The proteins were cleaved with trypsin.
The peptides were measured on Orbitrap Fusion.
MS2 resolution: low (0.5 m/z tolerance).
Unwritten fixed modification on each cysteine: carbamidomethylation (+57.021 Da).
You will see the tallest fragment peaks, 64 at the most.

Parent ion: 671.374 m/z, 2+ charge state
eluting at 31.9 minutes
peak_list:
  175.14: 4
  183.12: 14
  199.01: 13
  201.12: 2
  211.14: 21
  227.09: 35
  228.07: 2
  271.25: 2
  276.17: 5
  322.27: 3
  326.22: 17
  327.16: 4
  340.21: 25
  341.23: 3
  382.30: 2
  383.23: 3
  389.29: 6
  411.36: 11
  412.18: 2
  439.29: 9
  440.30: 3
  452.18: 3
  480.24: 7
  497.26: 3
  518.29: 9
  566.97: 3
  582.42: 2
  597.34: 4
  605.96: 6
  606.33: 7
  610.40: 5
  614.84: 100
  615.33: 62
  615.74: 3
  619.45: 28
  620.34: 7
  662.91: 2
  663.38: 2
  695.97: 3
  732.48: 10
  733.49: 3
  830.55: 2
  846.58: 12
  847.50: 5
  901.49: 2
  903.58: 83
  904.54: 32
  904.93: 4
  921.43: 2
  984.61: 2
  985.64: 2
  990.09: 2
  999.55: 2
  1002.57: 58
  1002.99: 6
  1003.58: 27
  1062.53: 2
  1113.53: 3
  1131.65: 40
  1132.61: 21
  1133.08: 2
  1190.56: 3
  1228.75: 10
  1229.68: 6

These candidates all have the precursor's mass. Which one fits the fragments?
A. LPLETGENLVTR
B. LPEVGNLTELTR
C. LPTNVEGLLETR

Answer: B
Per candidate, the matched b and y ions number 6 for A, 17 for B and 7 for C.

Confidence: very high
Ions assigned: y11²⁺ at 614.84, y8 at 903.58, y9 at 1002.57, y10 at 1131.65, y8 13C at 904.54, y5 at 619.45, b3 at 340.21, y10 13C at 1132.61, b2 at 211.14, a2 at 183.12, y7 at 846.58, a4 at 411.36, y11 at 1228.75, y6 at 732.48, b4 at 439.29, y4 at 518.29, y5 13C at 620.34, y11 13C at 1229.68, y3 at 389.29, y7 13C at 847.50, y2 at 276.17, b6 at 610.40, y1 at 175.14, b4 13C at 440.30, y6 13C at 733.49, b3-H2O at 322.27, y9-NH3 at 985.64, y9-H2O at 984.61